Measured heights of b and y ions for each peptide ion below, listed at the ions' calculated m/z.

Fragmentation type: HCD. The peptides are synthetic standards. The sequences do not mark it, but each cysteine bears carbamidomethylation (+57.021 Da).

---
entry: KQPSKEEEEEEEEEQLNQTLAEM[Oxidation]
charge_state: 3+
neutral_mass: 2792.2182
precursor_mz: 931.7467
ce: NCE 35
MZ: [166.05, 257.16, 295.10, 366.13, 441.25, 478.74, 479.22, 543.26, 569.34, 580.26, 607.78, 672.30, 698.38, 736.82, 801.34, 827.43, 865.87, 929.89, 956.47, 986.44, 1043.46, 1085.51, 1107.49, 1214.55, 1343.60, 1472.64]
intensity: [100, 14, 27, 27, 3, 1, 7, 2, 2, 3, 3, 5, 3, 5, 8, 2, 7, 9, 3, 5, 2, 3, 1, 2, 2, 2]
ann: ["y1", "b2", "y2", "y3", "b4", "b8^2+", "y4", "b9^2+", "b5", "y5", "b10^2+", "b11^2+", "b6", "b12^2+", "b13^2+", "b7", "b14^2+", "b15^2+", "b8", "b16^2+", "b17^2+", "b9", "b18^2+", "b10", "b11", "b12"]

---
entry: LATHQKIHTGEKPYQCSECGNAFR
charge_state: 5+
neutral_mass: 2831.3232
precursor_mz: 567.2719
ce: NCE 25
MZ: [175.12, 254.14, 322.19, 362.66, 393.22, 465.27, 507.27, 564.29, 578.31, 608.83, 631.65, 660.66, 703.68, 724.32, 757.02, 776.03, 853.36]
intensity: [15, 8, 38, 19, 71, 7, 53, 100, 16, 5, 31, 48, 83, 58, 16, 7, 8]
ann: ["y1", "y4^2+", "y2", "y6^2+", "y3", "b8^2+", "y4", "y5", "b15^3+", "b11^2+", "b16^3+", "b17^3+", "b18^3+", "y6", "b19^3+", "b20^3+", "y7"]

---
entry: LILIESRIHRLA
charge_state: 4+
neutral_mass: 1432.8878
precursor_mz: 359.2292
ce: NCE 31
MZ: [203.14, 227.18, 284.84, 359.24, 426.76, 491.28, 496.30, 547.83, 604.37, 609.38]
intensity: [3, 15, 5, 13, 53, 75, 12, 100, 51, 14]
ann: ["y2", "b2", "y7^3+", "y3", "y7^2+", "y8^2+", "y4", "y9^2+", "y10^2+", "y5"]